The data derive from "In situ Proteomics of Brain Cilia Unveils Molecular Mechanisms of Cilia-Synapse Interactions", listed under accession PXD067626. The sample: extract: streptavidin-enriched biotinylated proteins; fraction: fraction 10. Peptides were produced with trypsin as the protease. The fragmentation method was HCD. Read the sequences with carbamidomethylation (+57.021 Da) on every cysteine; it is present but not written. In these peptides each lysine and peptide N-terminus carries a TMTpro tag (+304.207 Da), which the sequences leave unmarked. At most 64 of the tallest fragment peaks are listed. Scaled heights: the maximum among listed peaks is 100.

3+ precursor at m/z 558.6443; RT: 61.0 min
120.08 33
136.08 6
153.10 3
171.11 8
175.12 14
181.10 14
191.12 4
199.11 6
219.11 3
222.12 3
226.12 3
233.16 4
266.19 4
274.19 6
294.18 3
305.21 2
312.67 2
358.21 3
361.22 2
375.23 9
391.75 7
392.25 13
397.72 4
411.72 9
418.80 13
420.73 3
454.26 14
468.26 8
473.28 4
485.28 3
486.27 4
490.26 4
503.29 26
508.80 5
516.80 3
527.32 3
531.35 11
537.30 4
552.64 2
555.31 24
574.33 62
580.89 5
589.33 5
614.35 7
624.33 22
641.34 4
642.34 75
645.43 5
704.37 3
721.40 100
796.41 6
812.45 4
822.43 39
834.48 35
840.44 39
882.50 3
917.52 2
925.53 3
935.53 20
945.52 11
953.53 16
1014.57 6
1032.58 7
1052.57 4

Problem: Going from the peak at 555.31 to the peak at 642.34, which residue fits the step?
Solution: Between the peaks lies a gap of 87.03, matching serine (S), for which the residue mass is 87.03.

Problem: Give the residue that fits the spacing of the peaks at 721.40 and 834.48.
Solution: The gap is 113.08, which matches leucine or isoleucine (L/I), residue mass 113.08.

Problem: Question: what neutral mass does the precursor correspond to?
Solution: The neutral mass is 1672.911 Da, from (m/z − 1.00728) × 3.

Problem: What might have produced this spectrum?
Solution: SYSPTLFAQTVR (prob. 0.99)

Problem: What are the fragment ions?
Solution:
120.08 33 imm. F
136.08 6 imm. Y
153.10 3 ?
171.11 8 int. PT-CO
175.12 14 y1+
181.10 14 int. PT-H2O
191.12 4 int. FA-CO
199.11 6 int. PT
219.11 3 int. FA
222.12 3 ?
226.12 3 ?
233.16 4 ?
266.19 4 ?
274.19 6 y2+
294.18 3 ?
305.21 2 intact tag
312.67 2 ?
358.21 3 y3-NH3+
361.22 2 ?
375.23 9 y3+
391.75 7 ?
392.25 13 b1+
397.72 4 ?
411.72 9 ?
418.80 13 ?
420.73 3 ?
454.26 14 ?
468.26 8 ?
473.28 4 ?
485.28 3 y4-H2O+
486.27 4 y4-NH3+
490.26 4 ?
503.29 26 y4+
508.80 5 ?
516.80 3 y9++
527.32 3 a2+
531.35 11 ?
537.30 4 b2-H2O+
552.64 2 p-H2O+++
555.31 24 b2+
574.33 62 y5+
580.89 5 ?
589.33 5 ?
614.35 7 a3+
624.33 22 b3-H2O+
641.34 4 ?
642.34 75 b3+
645.43 5 ?
704.37 3 y6-NH3+
721.40 100 y6+
796.41 6 ?
812.45 4 a5+
822.43 39 b5-H2O+
834.48 35 y7+
840.44 39 b5+
882.50 3 ?
917.52 2 y8-H2O+
925.53 3 a6+
935.53 20 y8+
945.52 11 ?
953.53 16 b6+
1014.57 6 y9-H2O+
1032.58 7 y9+
1052.57 4 ?

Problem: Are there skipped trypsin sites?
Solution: The peptide contains none.

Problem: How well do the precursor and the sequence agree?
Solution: Since the calculated m/z is 558.6442, the error works out to +0.1 ppm.

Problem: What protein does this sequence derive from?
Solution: Ubiquitin conjugation factor E4 A (Ube4a, E9Q735), residues 900 to 911.

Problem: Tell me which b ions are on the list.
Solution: b1, b2, b3, b5 and b6.